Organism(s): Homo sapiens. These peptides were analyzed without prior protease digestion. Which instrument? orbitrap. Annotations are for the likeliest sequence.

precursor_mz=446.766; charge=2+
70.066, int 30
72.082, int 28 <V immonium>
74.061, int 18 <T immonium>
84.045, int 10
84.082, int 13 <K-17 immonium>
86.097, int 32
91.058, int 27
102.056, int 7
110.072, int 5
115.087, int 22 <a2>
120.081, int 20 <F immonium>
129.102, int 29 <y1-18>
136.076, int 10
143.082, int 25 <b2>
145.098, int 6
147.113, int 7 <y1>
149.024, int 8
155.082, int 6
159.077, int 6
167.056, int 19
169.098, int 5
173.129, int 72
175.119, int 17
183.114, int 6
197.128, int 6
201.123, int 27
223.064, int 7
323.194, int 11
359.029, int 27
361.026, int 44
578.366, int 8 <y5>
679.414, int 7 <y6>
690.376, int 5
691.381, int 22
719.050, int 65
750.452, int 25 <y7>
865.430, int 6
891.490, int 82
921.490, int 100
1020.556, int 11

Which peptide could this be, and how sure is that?
  AAATGFVKK 99%